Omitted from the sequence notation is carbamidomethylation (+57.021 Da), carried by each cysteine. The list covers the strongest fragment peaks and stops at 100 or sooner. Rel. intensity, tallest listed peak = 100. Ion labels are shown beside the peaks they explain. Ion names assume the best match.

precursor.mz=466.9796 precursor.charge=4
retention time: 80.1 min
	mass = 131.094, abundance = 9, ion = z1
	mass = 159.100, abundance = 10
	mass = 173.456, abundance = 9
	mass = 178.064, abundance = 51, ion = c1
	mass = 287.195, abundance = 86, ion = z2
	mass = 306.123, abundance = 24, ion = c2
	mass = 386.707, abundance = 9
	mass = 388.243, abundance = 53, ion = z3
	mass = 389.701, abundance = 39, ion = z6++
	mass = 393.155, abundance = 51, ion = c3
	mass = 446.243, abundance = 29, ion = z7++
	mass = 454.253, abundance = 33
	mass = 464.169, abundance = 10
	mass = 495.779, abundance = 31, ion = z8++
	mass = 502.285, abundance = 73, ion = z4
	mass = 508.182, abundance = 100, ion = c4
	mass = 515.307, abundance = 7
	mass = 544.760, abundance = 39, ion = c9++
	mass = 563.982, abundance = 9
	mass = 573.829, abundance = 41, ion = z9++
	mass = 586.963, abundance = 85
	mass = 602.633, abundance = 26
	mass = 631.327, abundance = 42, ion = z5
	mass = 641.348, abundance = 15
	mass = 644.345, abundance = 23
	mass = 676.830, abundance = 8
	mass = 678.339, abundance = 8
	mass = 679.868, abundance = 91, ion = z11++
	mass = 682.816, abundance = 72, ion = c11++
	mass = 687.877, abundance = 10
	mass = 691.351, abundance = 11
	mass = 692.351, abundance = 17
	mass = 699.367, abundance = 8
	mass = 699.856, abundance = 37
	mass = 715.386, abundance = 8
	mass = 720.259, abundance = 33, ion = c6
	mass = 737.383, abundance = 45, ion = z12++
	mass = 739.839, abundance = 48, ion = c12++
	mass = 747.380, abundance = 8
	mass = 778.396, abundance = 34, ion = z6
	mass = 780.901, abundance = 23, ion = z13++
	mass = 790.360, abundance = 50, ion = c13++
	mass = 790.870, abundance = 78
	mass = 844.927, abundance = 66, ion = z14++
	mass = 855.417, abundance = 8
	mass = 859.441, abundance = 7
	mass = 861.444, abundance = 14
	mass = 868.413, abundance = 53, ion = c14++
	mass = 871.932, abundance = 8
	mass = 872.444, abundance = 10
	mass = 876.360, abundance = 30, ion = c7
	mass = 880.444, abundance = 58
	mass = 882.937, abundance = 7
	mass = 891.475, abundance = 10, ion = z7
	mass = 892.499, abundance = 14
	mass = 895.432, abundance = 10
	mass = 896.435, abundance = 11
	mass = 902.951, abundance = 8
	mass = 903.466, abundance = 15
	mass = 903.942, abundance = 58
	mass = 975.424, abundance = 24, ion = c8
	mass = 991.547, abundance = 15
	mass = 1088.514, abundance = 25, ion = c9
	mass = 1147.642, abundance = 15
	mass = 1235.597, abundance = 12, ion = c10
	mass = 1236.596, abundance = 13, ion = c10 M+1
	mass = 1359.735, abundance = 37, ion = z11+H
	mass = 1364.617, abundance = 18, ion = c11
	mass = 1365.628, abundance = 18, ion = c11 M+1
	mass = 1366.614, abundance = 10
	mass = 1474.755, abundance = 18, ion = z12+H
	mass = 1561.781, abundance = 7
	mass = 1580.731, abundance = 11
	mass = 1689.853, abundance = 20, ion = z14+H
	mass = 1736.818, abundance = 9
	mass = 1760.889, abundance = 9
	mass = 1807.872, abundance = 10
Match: CQSDDPRVIFENTRK (99%)
Calculated mass: 1863.8897 Da
Error: -0.2 ppm
Share of listed intensity explained: 65%
Protein match: Rho GTPase-activating protein 39 (Arhgap39, P59281)
Location: 1072-1086
Measured neutral mass: 1863.889 Da

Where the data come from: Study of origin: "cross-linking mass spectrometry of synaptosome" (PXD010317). Derived from Mus musculus. Conditions of this sample: run type: fraction series; strain: C57BL/6; material: hippocampus; extract: synaptosome fraction; treatment: DSSO cross-linking; fraction: SCX fraction 19. Cleavage enzyme: trypsin. Fragmentation was carried out by ETD, with LTQ Orbitrap Elite as the instrument.